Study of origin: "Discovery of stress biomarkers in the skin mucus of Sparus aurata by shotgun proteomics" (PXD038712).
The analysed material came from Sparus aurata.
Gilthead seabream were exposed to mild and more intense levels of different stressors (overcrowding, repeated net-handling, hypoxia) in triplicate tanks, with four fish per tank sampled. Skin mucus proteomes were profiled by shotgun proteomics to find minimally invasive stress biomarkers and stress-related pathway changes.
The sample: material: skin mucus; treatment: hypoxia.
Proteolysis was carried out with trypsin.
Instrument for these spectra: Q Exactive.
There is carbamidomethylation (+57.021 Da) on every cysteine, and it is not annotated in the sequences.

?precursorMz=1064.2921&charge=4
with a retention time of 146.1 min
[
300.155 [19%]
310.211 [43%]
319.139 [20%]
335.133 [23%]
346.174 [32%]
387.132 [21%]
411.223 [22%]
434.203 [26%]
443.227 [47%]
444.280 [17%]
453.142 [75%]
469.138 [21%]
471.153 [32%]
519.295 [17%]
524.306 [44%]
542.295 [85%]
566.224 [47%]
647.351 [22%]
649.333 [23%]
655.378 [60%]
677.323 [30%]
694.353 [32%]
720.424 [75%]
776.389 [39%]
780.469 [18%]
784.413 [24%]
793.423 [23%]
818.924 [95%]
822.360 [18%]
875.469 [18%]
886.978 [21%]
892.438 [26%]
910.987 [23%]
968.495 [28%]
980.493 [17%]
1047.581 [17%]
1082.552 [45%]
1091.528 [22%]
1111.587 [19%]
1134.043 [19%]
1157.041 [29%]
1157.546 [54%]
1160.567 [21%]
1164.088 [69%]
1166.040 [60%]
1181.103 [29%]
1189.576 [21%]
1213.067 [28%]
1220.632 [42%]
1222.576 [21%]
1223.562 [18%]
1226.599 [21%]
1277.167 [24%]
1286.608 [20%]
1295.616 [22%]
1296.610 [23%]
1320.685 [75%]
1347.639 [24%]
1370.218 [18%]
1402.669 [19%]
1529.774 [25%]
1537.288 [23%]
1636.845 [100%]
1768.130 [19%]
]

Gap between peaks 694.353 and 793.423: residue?
Gap 99.070: valine (V), residue mass 99.068.

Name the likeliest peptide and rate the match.
VYGNFLVSTEAGYNVSLLYDLDALPANKDEVVHQAGMLK 0.99

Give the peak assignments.
- 519.295: y5
- 647.351: y6
- 784.413: y7
- 1111.587: y10
- 1636.845: y15
- 818.924: y15^2
- 875.469: y16^2
- 910.987: y17^2
- 968.495: y18^2
- 1082.552: y20^2
- 1164.088: y21^2
- 776.389: y21^3
- 1220.632: y22^2
- 1277.167: y23^2
- 1320.685: y24^2
- 1370.218: y25^2
- 1537.288: y28^2
- 434.203: b4
- 694.353: b6
- 793.423: b7
- 677.323: b6-NH3
- 300.155: int. LDA
- 319.139: int. GNF
- 335.133: int. YGN

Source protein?
Arp2/3 complex 34 kDa subunit (ARPC2, A0A671WW86), residues 79 to 117.